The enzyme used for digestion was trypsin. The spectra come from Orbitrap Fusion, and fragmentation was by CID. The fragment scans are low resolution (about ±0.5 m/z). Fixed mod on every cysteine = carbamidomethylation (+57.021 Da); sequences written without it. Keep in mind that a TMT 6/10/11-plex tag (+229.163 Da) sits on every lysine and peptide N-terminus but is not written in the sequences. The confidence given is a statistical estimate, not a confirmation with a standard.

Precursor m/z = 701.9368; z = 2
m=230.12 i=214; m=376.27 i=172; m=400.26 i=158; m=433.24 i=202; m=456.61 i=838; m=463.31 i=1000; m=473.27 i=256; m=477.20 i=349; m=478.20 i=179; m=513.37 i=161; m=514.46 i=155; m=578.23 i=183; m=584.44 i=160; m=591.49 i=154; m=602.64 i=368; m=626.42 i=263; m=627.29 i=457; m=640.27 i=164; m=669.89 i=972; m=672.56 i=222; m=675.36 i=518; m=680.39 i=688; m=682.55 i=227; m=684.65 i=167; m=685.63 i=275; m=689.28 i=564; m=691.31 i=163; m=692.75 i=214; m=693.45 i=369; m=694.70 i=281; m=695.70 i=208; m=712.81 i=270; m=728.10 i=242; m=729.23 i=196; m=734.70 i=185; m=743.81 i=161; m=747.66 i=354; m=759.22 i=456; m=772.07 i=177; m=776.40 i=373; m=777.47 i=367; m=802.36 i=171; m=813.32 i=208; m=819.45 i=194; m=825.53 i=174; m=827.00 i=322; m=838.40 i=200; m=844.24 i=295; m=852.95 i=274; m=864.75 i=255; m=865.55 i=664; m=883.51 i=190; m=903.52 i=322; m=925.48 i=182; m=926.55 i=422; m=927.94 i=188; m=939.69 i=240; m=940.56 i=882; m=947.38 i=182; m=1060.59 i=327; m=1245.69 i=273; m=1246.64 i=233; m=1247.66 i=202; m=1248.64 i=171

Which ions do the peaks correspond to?
y1 376.27, y2 463.31, y3 578.23, b3 584.44, y4 691.31, precursor-H2O 2+ 692.75, y5-NH3 802.36, y5 819.45, b5 825.53, b6 940.56, y6 947.38, y7 1060.59

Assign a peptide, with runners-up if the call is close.
ILQQLDSK (confidence 99%)

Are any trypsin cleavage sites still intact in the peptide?
Count: 0.

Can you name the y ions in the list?
y1, y2, y3, y4, y5, y6 and y7.

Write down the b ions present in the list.
b3, b5 and b6.

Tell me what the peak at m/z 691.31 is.
The signal at m/z 691.31 is annotated y4: the last 4 residues (LDSK), charge 1+.